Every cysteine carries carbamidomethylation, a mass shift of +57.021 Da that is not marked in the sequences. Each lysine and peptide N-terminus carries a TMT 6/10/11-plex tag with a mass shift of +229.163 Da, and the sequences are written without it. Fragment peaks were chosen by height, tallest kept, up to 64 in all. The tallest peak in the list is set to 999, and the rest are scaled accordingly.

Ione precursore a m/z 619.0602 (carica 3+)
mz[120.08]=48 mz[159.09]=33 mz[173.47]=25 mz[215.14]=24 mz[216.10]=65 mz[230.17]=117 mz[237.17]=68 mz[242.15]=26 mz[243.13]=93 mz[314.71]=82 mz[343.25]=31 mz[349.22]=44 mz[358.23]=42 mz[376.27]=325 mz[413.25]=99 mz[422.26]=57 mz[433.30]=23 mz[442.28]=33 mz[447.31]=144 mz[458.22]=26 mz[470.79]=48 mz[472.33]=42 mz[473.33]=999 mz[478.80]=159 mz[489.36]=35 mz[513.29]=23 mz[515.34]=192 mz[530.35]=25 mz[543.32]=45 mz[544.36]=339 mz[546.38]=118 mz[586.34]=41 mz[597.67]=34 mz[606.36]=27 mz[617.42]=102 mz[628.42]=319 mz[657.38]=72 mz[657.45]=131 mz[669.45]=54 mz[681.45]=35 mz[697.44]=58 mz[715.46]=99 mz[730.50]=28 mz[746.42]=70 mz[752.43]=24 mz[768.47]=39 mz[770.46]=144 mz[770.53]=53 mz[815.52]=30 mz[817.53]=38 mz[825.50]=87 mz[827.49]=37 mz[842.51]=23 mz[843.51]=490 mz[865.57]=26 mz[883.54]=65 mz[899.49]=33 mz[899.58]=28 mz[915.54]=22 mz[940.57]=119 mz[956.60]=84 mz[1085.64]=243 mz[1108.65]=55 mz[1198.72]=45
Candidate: LTAISQLELLAPK [99%]
PTMs: only the fixed ones
Monoisotopic mass: 1854.1596 Da
Cleavages seen: 11 of 12
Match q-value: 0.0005
Protein match: Putative sister chromatid cohesion protein (CTHT_0022910, G0S4I1)
Location: 914-926
What each peak is: 215.14 int(LE-CO) | 216.10 int(SQ) | 230.17 whole tag | 237.17 y2²⁺ | 242.15 int(QL) | 243.13 int(LE) | 343.25 b1 | 376.27 y1 | 458.22 int(SQLE) | 473.33 y2 | 515.34 b3 | 544.36 y3 | 628.42 b4 | 657.45 y4 | 697.44 b5-H2O | 715.46 b5 | 770.53 y5 | 815.52 a6 | 825.50 b6-H2O | 843.51 b6 | 899.58 y6 | 956.60 b7 | 1085.64 b8 | 1198.72 b9

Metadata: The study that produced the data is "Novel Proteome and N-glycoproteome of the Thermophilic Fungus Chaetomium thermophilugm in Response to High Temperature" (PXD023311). The sample was prepared from Thermochaetoides thermophila. Experimental condition: strain: CGMCC 3.17990; material: mycelium; medium: CCM medium; time: 3 days growth; temperature: 30, 50 and 55 °C mixed in one TMT set; fraction: 5. Digestion protease: trypsin. Recorded with HCD fragmentation (instrument: Q Exactive Plus).